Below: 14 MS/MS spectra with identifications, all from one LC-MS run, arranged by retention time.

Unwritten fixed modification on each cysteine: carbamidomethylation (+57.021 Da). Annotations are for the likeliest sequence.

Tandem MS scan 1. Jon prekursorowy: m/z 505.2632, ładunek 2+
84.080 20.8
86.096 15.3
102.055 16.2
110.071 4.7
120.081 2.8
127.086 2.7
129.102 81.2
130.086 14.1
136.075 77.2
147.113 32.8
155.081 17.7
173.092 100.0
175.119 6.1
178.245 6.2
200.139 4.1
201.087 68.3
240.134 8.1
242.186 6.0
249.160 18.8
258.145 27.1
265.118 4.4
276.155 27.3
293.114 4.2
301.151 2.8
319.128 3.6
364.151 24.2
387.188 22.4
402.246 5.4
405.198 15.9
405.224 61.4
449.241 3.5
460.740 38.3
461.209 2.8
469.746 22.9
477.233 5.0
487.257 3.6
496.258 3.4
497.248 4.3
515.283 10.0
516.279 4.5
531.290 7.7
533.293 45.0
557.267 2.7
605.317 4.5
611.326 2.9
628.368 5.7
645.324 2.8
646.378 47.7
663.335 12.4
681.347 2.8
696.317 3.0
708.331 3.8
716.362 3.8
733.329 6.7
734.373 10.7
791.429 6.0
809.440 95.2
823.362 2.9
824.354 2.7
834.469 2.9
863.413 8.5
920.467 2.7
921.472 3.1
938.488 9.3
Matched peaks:
| m/z | ion |
|---|---|
| 147.113 | y1 |
| 276.155 | y2 |
| 405.198 | y3 |
| 533.293 | y4 |
| 646.378 | y5 |
| 809.440 | y6 |
| 405.224 | y6^2+ |
| 938.488 | y7 |
| 469.746 | y7^2+ |
| 201.087 | b2 |
| 364.151 | b3 |
| 477.233 | b4 |
| 734.373 | b6 |
| 863.413 | b7 |
| 129.102 | y1-H2O |
| 130.086 | y1-NH3 |
| 258.145 | y2-H2O |
| 387.188 | y3-H2O |
| 515.283 | y4-H2O |
| 628.368 | y5-H2O |
| 791.429 | y6-H2O |
| 920.467 | y7-H2O |
| 460.740 | y7-H2O^2+ |
| 716.362 | b6-H2O |
| 173.092 | a2 |
| 449.241 | a4 |
| 496.258 | prec-H2O^2+ |
| 242.186 | internal-LK |
| 265.118 | internal-EY-CO |
| 293.114 | internal-EY |
| 84.080 | imm. K-NH3 |
| 86.096 | imm. L/I |
| 102.055 | imm. E |
| 136.075 | imm. Y |
| 921.472 | y7-H2O 13C |
Match: AEYLKEEK 0.99
PTMs: none | Neutral mass: 1008.512 Da | Order taken from the database: none

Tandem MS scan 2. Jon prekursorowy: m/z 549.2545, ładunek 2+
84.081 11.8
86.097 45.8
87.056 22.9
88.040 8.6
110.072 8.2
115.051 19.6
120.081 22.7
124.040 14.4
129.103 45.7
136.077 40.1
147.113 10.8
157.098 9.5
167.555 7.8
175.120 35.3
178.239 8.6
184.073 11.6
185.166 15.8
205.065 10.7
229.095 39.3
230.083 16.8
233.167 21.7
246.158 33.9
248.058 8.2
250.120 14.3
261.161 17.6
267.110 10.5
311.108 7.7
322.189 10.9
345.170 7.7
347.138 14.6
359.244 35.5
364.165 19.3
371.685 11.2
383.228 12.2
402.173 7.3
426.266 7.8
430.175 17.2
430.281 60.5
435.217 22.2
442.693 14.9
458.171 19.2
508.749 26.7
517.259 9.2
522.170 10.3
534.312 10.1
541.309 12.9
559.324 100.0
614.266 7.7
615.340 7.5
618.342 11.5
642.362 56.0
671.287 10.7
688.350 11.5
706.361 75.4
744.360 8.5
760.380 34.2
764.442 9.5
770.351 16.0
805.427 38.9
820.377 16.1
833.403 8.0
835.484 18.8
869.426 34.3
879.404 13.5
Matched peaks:
| m/z | ion |
|---|---|
| 175.120 | y1 |
| 246.158 | y2 |
| 359.244 | y3 |
| 430.281 | y4 |
| 559.324 | y5 |
| 706.361 | y6 |
| 869.426 | y7 |
| 435.217 | y7^2+ |
| 115.051 | b2 |
| 229.095 | b3 |
| 541.309 | y5-H2O |
| 642.362 | y6-CH4SO |
| 688.350 | y6-H2O |
| 345.170 | y6-NH3^2+ |
| 805.427 | y7-CH4SO |
| 522.170 | b5-NH3 |
| 87.056 | a2 |
| 517.259 | prec-CH4SO^2+ |
| 311.108 | internal-YM[Oxidation] |
| 86.097 | imm. L/I |
| 136.077 | imm. Y |
Match: GGNYM[Oxidation]EALAR 0.99
PTMs: oxidation on M5 | Neutral mass: 1096.494 Da | Order taken from the database: none

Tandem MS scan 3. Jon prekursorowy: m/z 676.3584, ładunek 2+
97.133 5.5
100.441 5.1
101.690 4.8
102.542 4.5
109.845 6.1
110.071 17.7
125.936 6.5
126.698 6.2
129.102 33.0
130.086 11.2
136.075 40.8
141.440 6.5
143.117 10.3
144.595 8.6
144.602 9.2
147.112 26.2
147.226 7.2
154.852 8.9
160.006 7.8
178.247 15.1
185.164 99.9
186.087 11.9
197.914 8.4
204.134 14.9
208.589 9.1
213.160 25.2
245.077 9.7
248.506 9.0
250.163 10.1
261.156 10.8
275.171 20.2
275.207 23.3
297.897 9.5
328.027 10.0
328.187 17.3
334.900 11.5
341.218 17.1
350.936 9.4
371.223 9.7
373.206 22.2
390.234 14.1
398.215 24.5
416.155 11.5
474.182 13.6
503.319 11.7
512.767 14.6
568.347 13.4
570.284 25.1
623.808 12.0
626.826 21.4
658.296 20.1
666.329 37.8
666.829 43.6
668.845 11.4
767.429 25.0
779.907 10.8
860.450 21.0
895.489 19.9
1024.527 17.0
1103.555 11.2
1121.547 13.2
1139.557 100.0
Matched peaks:
| m/z | ion |
|---|---|
| 147.112 | y1 |
| 275.207 | y2 |
| 390.234 | y3 |
| 503.319 | y4 |
| 767.429 | y6 |
| 895.489 | y7 |
| 1024.527 | y8 |
| 512.767 | y8^2+ |
| 1139.557 | y9 |
| 570.284 | y9^2+ |
| 626.826 | y10^2+ |
| 213.160 | b2 |
| 328.187 | b3 |
| 129.102 | y1-H2O |
| 130.086 | y1-NH3 |
| 373.206 | y3-NH3 |
| 1121.547 | y9-H2O |
| 185.164 | a2 |
| 245.077 | internal-DE |
| 474.182 | internal-DEQT |
| 136.075 | imm. Y |
Match: VIDEQTYIDKK 0.99
PTMs: none | Protein match: Protein translocase subunit SecA (secA, A0A0T7APW0) | Position in protein: 479-489 | Protein's organism: Prevotella intermedia | Neutral mass: 1350.702 Da | Order taken from the database: T6-Y7

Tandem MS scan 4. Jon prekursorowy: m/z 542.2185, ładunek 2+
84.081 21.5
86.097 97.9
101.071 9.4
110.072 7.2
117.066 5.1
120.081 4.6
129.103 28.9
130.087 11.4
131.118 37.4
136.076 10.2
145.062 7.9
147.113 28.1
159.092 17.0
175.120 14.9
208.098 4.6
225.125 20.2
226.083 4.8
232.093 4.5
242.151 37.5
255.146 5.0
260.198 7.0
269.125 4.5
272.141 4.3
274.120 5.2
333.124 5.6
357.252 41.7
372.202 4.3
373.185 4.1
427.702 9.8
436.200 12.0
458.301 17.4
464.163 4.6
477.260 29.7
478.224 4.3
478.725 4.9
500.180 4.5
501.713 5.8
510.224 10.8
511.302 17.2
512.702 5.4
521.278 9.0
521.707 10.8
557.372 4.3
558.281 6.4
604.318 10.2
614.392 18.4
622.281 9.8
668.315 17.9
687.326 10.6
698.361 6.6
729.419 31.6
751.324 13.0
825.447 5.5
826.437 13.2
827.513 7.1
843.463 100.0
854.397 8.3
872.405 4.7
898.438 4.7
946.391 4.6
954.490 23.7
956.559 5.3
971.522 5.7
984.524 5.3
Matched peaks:
| m/z | ion |
|---|---|
| 175.120 | y1 |
| 436.200 | y3 |
| 622.281 | y4 |
| 751.324 | y5 |
| 333.124 | b3 |
| 372.202 | y3-CH4SO |
| 558.281 | y4-CH4SO |
| 687.326 | y5-CH4SO |
| 872.405 | y7-CH4SO |
| 269.125 | b3-CH4SO |
| 510.224 | prec-CH4SO^2+ |
| 101.071 | imm. Q |
| 159.092 | imm. W |
Match: M[Oxidation]GQEWNM[Oxidation]R 0.90
PTMs: oxidation on M1 and oxidation on M7 | Neutral mass: 1082.422 Da | Order taken from the database: M1-Q3, N6-M7

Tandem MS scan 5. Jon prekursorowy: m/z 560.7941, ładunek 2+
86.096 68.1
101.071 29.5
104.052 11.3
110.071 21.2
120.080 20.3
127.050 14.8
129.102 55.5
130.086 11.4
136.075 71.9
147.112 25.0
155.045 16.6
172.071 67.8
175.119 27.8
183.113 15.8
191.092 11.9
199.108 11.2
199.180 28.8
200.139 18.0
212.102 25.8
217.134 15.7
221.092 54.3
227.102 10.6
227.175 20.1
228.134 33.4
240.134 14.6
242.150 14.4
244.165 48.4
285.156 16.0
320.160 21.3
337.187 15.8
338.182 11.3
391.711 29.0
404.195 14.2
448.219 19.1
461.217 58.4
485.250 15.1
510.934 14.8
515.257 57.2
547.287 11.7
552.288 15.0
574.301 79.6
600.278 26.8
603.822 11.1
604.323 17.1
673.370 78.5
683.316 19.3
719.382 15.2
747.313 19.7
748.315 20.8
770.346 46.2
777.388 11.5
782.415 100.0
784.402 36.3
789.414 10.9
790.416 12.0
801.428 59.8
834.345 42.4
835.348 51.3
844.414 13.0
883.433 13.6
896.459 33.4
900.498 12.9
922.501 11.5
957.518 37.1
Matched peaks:
| m/z | ion |
|---|---|
| 147.112 | y1 |
| 244.165 | y2 |
| 404.195 | y3 |
| 461.217 | y4 |
| 574.301 | y5 |
| 673.370 | y6 |
| 337.187 | y6^2+ |
| 801.428 | y7 |
| 900.498 | y8 |
| 957.518 | y9 |
| 221.092 | b2 |
| 320.160 | b3 |
| 448.219 | b4 |
| 547.287 | b5 |
| 129.102 | y1-H2O |
| 130.086 | y1-NH3 |
| 784.402 | y7-NH3 |
| 200.139 | internal-VQ-CO |
| 228.134 | internal-VQ |
| 86.096 | imm. L/I |
| 101.071 | imm. Q |
| 136.075 | imm. Y |
Match: YGVQVIGCPK 0.99
PTMs: only the fixed ones | Protein match: Pyrophosphate--fructose 6-phosphate 1-phosphotransferase (pfp, A0A1P8JKN4) | Position in protein: 189-198 | Protein's organism: Prevotella intermedia | Neutral mass: 1119.574 Da | Order taken from the database: none
Probable co-eluting peptide: GNLSM[Oxidation]DFYR/2 at m/z 559.75, with b2 172.071, y1 175.119, b3 285.156, y2 338.182, y3 485.250, y4 600.278, y5 747.313, y6 834.345

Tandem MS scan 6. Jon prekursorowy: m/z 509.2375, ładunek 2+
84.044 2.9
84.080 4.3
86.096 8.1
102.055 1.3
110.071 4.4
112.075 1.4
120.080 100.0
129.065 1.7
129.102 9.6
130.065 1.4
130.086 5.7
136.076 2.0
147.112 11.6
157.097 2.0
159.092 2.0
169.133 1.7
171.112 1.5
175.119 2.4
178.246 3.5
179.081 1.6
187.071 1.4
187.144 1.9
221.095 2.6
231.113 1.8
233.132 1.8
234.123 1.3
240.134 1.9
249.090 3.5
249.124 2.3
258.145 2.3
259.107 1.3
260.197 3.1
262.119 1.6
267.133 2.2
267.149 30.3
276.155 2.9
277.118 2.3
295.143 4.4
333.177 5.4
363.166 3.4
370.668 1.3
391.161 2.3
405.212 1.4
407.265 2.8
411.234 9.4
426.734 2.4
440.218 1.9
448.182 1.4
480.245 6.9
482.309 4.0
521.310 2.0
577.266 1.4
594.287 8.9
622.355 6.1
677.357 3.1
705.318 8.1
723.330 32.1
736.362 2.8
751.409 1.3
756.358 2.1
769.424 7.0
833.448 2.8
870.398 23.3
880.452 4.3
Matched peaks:
| m/z | ion |
|---|---|
| 147.112 | y1 |
| 276.155 | y2 |
| 333.177 | y3 |
| 480.245 | y4 |
| 594.287 | y5 |
| 723.330 | y6 |
| 870.398 | y7 |
| 295.143 | b2 |
| 129.102 | y1-H2O |
| 130.086 | y1-NH3 |
| 258.145 | y2-H2O |
| 577.266 | y5-NH3 |
| 705.318 | y6-H2O |
| 267.149 | a2 |
| 187.071 | internal-GE |
| 234.123 | internal-NF-CO |
| 249.124 | internal-FE-CO |
| 259.107 | internal-FE-H2O |
| 262.119 | internal-NF |
| 277.118 | internal-FE |
| 391.161 | internal-FEN |
| 448.182 | internal-ENFG |
| 84.044 | imm. E-H2O |
| 84.080 | imm. K-NH3 |
| 102.055 | imm. E |
| 120.080 | imm. F |
Match: FFENFGEK 0.99
PTMs: none | Neutral mass: 1016.460 Da | Order taken from the database: none
Probable co-eluting peptide: M[Oxidation]TFTNFIK/2 at m/z 509.26, with b2 249.090, y2 260.197, y3 407.265, y4 521.310, y5 622.355, y6 769.424

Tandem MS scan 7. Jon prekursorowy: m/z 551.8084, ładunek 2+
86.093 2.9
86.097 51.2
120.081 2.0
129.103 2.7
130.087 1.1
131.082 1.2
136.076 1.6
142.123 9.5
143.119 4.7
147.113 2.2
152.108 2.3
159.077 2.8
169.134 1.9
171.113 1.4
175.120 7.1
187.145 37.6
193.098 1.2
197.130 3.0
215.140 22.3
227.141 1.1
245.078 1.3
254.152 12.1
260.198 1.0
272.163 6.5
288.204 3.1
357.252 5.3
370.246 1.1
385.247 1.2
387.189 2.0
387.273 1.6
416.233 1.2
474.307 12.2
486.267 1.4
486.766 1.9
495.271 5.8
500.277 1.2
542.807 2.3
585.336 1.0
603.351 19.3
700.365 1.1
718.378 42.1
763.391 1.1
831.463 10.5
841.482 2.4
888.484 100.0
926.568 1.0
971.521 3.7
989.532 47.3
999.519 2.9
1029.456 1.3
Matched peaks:
| m/z | ion |
|---|---|
| 175.120 | y1 |
| 288.204 | y2 |
| 387.273 | y3 |
| 474.307 | y4 |
| 603.351 | y5 |
| 718.378 | y6 |
| 831.463 | y7 |
| 416.233 | y7^2+ |
| 888.484 | y8 |
| 989.532 | y9 |
| 495.271 | y9^2+ |
| 215.140 | b2 |
| 272.163 | b3 |
| 385.247 | b4 |
| 500.277 | b5 |
| 370.246 | y3-NH3 |
| 585.336 | y5-H2O |
| 700.365 | y6-H2O |
| 971.521 | y9-H2O |
| 486.267 | y9-H2O^2+ |
| 197.130 | b2-H2O |
| 254.152 | b3-H2O |
| 187.145 | a2 |
| 357.252 | a4 |
| 542.807 | prec-H2O^2+ |
| 131.082 | internal-TG-CO |
| 143.119 | internal-GL-CO |
| 159.077 | internal-TG |
| 171.113 | internal-GL |
| 245.078 | internal-DE |
| 387.189 | internal-TGLD |
| 86.097 | imm. L/I |
Match: ITGLDESVIR 0.99
PTMs: none | Neutral mass: 1101.602 Da | Order taken from the database: none

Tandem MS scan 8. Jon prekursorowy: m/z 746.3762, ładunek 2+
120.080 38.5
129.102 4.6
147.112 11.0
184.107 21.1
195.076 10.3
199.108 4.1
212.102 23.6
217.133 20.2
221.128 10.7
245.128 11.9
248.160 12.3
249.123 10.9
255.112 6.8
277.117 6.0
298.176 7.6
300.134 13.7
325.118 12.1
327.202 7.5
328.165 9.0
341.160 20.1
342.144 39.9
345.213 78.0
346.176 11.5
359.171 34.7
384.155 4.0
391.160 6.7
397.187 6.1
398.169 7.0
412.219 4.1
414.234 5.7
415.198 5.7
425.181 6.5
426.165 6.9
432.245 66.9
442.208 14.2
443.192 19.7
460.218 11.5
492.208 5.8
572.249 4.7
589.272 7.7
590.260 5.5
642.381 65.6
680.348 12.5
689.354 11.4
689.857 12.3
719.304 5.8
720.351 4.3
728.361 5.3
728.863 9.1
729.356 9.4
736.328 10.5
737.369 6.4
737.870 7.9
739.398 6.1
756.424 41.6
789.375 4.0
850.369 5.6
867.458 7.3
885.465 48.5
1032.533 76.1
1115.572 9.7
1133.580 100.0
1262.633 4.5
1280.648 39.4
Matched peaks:
| m/z | ion |
|---|---|
| 147.112 | y1 |
| 248.160 | y2 |
| 345.213 | y3 |
| 432.245 | y4 |
| 642.381 | y6 |
| 756.424 | y7 |
| 885.465 | y8 |
| 1032.533 | y9 |
| 1133.580 | y10 |
| 1280.648 | y11 |
| 689.354 | y12^2+ |
| 212.102 | b2 |
| 359.171 | b3 |
| 460.218 | b4 |
| 736.328 | b6 |
| 850.369 | b7 |
| 129.102 | y1-H2O |
| 327.202 | y3-H2O |
| 414.234 | y4-H2O |
| 739.398 | y7-NH3 |
| 867.458 | y8-H2O |
| 1115.572 | y10-H2O |
| 1262.633 | y11-H2O |
| 680.348 | y12-H2O^2+ |
| 195.076 | b2-NH3 |
| 341.160 | b3-H2O |
| 342.144 | b3-NH3 |
| 442.208 | b4-H2O |
| 443.192 | b4-NH3 |
| 589.272 | b5-H2O |
| 590.260 | b5-NH3 |
| 719.304 | b6-NH3 |
| 184.107 | a2 |
| 737.369 | prec-H2O^2+ |
| 199.108 | internal-PT |
| 217.133 | internal-PF-CO |
| 221.128 | internal-FT-CO |
| 245.128 | internal-PF |
| 249.123 | internal-FT |
| 277.117 | internal-FE |
| 298.176 | internal-PIS |
| 328.165 | internal-PFT-H2O |
| 346.176 | internal-PFT |
| 391.160 | internal-FEN |
| 412.219 | internal-NPIS |
| 492.208 | internal-TFEN |
| 120.080 | imm. F |
| 689.857 | y12^2+ 13C |
| 737.870 | prec-H2O^2+ 13C |
Match: NPFTFENPISPTK 0.99
PTMs: none | Neutral mass: 1490.738 Da | Order taken from the database: P8-I9

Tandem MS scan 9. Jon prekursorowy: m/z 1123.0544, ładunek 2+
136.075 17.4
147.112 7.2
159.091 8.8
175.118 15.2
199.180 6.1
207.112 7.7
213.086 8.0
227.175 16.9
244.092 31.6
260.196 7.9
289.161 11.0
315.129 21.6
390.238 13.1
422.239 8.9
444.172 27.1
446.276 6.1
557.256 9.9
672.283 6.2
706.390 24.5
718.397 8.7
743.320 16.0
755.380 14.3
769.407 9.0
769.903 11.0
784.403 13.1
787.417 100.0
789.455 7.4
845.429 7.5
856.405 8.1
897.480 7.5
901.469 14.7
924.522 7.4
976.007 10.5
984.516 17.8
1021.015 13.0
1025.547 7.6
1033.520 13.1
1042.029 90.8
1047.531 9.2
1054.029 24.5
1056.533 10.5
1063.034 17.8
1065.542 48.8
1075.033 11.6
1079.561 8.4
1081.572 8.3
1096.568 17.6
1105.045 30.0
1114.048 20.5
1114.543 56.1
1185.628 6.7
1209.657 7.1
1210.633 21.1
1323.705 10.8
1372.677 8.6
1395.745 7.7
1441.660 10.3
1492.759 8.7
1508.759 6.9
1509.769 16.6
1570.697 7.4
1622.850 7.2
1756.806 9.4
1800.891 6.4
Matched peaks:
| m/z | ion |
|---|---|
| 147.112 | y1 |
| 422.239 | y4 |
| 1441.660 | y13 |
| 1570.697 | y14 |
| 1756.806 | y16 |
| 227.175 | b2 |
| 390.238 | b3 |
| 199.180 | a2 |
| 1114.048 | prec-H2O^2+ |
| 1114.543 | prec-NH3^2+ |
| 136.075 | imm. Y |
Match: ILYVSVEADDEQKFADFGAK 0.90
PTMs: none | Protein match: Na(+)-translocating NADH-quinone reductase subunit A (nqrA, A0A2M8TJM8) | Position in protein: 90-109 | Protein's organism: Prevotella intermedia | Neutral mass: 2244.094 Da | Order taken from the database: S5-V6, A8-D16, F17-A19

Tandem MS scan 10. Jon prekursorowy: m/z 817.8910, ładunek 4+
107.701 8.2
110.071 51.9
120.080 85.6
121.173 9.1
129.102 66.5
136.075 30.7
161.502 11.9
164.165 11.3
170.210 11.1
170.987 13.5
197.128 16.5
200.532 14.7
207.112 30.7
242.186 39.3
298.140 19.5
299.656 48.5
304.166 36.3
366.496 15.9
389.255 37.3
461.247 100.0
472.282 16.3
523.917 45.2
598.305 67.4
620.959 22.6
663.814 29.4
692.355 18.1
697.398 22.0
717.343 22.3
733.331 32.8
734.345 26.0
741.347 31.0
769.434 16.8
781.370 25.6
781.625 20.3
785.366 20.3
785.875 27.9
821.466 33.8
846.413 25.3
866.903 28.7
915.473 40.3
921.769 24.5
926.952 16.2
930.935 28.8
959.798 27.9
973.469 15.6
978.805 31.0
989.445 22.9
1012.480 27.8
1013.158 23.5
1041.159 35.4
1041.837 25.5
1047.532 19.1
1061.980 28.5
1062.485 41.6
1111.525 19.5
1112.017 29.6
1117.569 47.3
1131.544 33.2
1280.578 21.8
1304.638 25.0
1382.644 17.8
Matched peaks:
| m/z | ion |
|---|---|
| 461.247 | y5 |
| 598.305 | y6 |
| 299.656 | y6^2+ |
| 915.473 | y9 |
| 1131.544 | y11 |
| 785.366 | y15^2+ |
| 523.917 | y15^3+ |
| 866.903 | y16^2+ |
| 930.935 | y18^2+ |
| 620.959 | y18^3+ |
| 1061.980 | y20^2+ |
| 1111.525 | y21^2+ |
| 741.347 | y21^3+ |
| 921.769 | y26^3+ |
| 1041.159 | y30^3+ |
| 1047.532 | b10 |
| 1012.480 | y10-H2O |
| 207.112 | a2 |
| 110.071 | imm. H |
| 120.080 | imm. F |
| 136.075 | imm. Y |
| 785.875 | y15^2+ 13C |
| 1062.485 | y20^2+ 13C |
| 1112.017 | y21^2+ 13C |
Match: FSTGLLGSHFVFDGAYHETATDGFLHGTAGR 0.90
PTMs: none | Neutral mass: 3267.535 Da | Order taken from the database: S2-L5, L6-F10, F12-D13, G14-A15, H17-A20, T21-D22, G23-L25, G27-R31

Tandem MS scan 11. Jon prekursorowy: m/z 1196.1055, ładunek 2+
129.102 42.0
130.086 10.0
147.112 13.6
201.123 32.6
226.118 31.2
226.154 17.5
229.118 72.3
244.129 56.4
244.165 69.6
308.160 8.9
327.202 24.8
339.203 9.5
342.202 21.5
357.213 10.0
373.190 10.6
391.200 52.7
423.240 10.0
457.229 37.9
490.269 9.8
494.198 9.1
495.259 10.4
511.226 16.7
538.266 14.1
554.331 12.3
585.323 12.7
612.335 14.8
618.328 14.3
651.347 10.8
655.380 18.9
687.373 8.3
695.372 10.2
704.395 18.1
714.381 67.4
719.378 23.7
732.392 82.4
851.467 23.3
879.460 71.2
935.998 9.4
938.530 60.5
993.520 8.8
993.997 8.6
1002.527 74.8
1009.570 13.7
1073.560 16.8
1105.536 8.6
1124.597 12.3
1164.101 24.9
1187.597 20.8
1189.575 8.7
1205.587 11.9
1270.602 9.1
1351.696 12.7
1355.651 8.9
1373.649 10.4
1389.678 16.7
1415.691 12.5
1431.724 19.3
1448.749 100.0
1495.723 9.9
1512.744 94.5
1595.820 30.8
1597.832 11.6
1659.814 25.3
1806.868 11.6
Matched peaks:
| m/z | ion |
|---|---|
| 147.112 | y1 |
| 244.165 | y2 |
| 391.200 | y3 |
| 490.269 | y4 |
| 618.328 | y6 |
| 719.378 | y7 |
| 1002.527 | y10 |
| 1073.560 | y11 |
| 1187.597 | y12 |
| 1415.691 | y14 |
| 1512.744 | y15 |
| 1659.814 | y16 |
| 1806.868 | y17 |
| 229.118 | b2 |
| 342.202 | b3 |
| 457.229 | b4 |
| 585.323 | b5 |
| 732.392 | b6 |
| 879.460 | b7 |
| 1389.678 | b12 |
| 129.102 | y1-H2O |
| 130.086 | y1-NH3 |
| 226.154 | y2-H2O |
| 327.202 | y3-CH4SO |
| 373.190 | y3-H2O |
| 554.331 | y6-CH4SO |
| 655.380 | y7-CH4SO |
| 938.530 | y10-CH4SO |
| 1009.570 | y11-CH4SO |
| 1351.696 | y14-CH4SO |
| 1448.749 | y15-CH4SO |
| 1495.723 | y15-NH3 |
| 1595.820 | y16-CH4SO |
| 714.381 | b6-H2O |
| 201.123 | a2 |
| 704.395 | a6 |
| 851.467 | a7 |
| 1164.101 | prec-CH4SO^2+ |
| 244.129 | internal-DK |
| 357.213 | internal-IDK |
| 423.240 | internal-KFF |
| 511.226 | internal-PNNNA |
| 538.266 | internal-DKFF |
Match: DLIDKFFPNNNAPSVTGAVM[Oxidation]PK 0.99
PTMs: oxidation on M20 | Neutral mass: 2390.196 Da | Order taken from the database: D1-L2, P13-V15, G17-A18

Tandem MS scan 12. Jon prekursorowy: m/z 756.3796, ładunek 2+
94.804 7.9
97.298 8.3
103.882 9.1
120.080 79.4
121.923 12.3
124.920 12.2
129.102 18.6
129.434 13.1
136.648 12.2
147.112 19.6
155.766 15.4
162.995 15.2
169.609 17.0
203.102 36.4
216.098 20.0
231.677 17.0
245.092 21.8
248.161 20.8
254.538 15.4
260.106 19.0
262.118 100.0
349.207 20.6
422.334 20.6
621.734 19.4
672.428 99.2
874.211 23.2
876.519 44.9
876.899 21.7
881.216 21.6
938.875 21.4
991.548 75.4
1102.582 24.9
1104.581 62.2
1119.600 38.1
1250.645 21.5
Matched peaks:
| m/z | ion |
|---|---|
| 147.112 | y1 |
| 248.161 | y2 |
| 349.207 | y3 |
| 672.428 | y6 |
| 876.519 | y8 |
| 991.548 | y9 |
| 1119.600 | y10 |
| 1250.645 | y11 |
| 262.118 | b2 |
| 129.102 | y1-H2O |
| 1102.582 | y10-NH3 |
| 245.092 | b2-NH3 |
| 203.102 | internal-TT |
| 260.106 | internal-MQ |
| 120.080 | imm. F |
Match: FNMQDGFPLLTTK 0.99
PTMs: none | Protein match: Thymidylate synthase (thyA, A0A2M8MAZ4) | Position in protein: 36-48 | Protein's organism: Prevotella intermedia | Neutral mass: 1510.745 Da | Order taken from the database: F1-N2, G6-F7, P8-L10

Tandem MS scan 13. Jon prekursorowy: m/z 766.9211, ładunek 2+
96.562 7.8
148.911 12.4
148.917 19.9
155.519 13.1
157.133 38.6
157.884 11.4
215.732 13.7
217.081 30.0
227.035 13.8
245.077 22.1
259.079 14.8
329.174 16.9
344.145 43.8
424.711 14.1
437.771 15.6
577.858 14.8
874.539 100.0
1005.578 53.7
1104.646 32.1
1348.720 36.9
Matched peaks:
| m/z | ion |
|---|---|
| 874.539 | y8 |
| 437.771 | y8^2+ |
| 1005.578 | y9 |
| 1104.646 | y10 |
| 1348.720 | y12 |
| 157.133 | a2 |
| 217.081 | internal-DE-CO |
| 245.077 | internal-DE |
| 344.145 | internal-DEV |
Match: ALDEVMPIAFSIVK 0.90
PTMs: none | Protein match: Protein translocase subunit SecA (secA, A0A0T7APW0) | Position in protein: 102-115 | Protein's organism: Prevotella intermedia | Neutral mass: 1531.828 Da | Order taken from the database: A1-L2, D3-E4, P7-K14

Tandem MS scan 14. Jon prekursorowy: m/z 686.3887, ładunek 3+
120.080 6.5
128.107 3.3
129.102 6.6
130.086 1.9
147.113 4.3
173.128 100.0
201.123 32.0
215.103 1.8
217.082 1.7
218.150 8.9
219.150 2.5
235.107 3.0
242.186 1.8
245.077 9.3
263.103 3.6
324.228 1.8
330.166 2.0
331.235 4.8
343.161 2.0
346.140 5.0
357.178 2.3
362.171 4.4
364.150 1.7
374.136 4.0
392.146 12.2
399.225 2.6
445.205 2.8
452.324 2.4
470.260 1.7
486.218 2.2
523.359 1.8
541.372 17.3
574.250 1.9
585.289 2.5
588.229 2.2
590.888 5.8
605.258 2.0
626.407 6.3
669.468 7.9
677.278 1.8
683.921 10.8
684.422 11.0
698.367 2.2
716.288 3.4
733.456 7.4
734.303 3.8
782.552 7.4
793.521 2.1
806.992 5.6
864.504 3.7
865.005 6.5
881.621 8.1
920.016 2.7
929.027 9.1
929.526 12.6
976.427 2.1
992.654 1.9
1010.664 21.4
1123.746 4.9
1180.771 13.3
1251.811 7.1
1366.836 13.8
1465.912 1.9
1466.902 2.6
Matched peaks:
| m/z | ion |
|---|---|
| 147.113 | y1 |
| 218.150 | y2 |
| 331.235 | y3 |
| 541.372 | y5 |
| 669.468 | y6 |
| 782.552 | y7 |
| 881.621 | y8 |
| 1010.664 | y9 |
| 1123.746 | y10 |
| 1180.771 | y11 |
| 590.888 | y11^2+ |
| 1251.811 | y12 |
| 626.407 | y12^2+ |
| 1366.836 | y13 |
| 683.921 | y13^2+ |
| 1465.912 | y14 |
| 733.456 | y14^2+ |
| 806.992 | y15^2+ |
| 864.504 | y16^2+ |
| 929.027 | y17^2+ |
| 201.123 | b2 |
| 330.166 | b3 |
| 129.102 | y1-H2O |
| 130.086 | y1-NH3 |
| 992.654 | y9-H2O |
| 920.016 | y17-H2O^2+ |
| 574.250 | b5-H2O |
| 173.128 | a2 |
| 215.103 | internal-VD |
| 217.082 | internal-ED-CO |
| 235.107 | internal-DF-CO |
| 242.186 | internal-LK |
| 245.077 | internal-ED |
| 263.103 | internal-DF |
| 324.228 | internal-PII |
| 343.161 | internal-VDAG |
| 357.178 | internal-DAGI |
| 362.171 | internal-DFV |
| 374.136 | internal-EDF-H2O |
| 392.146 | internal-EDF |
| 399.225 | internal-GIEV |
| 452.324 | internal-LKPI |
| 120.080 | imm. F |
| 684.422 | y13^2+ 13C |
| 865.005 | y16^2+ 13C |
| 929.526 | y17^2+ 13C |
| 1466.902 | y14 13C |
Match: TVEDFVDAGIEVLKPIIAK 0.99
PTMs: none | Neutral mass: 2056.144 Da | Order taken from the database: T1-V2, P15-I16

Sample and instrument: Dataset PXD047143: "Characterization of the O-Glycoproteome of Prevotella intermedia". The biological material was derived from Prevotella intermedia ATCC 25611 = DSM 20706. The digesting enzyme was trypsin. Acquisition instrument: Orbitrap Fusion Lumos.